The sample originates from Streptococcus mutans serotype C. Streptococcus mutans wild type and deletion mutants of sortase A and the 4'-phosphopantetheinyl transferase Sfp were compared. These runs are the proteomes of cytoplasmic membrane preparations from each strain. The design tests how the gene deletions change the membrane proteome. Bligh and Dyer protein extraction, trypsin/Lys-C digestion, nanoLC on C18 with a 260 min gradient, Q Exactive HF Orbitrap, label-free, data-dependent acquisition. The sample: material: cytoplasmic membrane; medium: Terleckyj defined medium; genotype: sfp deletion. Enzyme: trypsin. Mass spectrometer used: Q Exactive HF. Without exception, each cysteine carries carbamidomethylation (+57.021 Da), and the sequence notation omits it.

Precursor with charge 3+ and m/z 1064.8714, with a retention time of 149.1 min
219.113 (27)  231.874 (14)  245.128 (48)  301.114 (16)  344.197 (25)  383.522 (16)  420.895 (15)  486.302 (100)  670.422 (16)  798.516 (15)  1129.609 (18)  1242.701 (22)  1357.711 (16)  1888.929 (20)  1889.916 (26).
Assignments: 486.302 is y4, 670.422 is y6 +AI, 798.516 is y7 +K, 1129.609 is y10 +TDD, 1242.701 is y11 +I, 1888.929 is y17, 219.113 is b2 +AF, 245.128 is int PF, 301.114 is int GNE, 344.197 is int PFV, 1889.916 is y17 isotope
Top hit: AFVGNEPFVVMLGDDLMDITDDKAIPLTR
Assignment confidence: good
Runners-up: nothing close
Elemental formula: C142H226N34O45S2
Matched intensity: 84%
Bond coverage: 7 of 28
Protein match: UTP--glucose-1-phosphate uridylyltransferase (gluA, O66123)
Position in protein: 120-148
Species: Streptococcus mutans
Order not shown by the fragments: A1-F2, V3-L12, G13-D18, T20-D22, A24-I25, P26-R29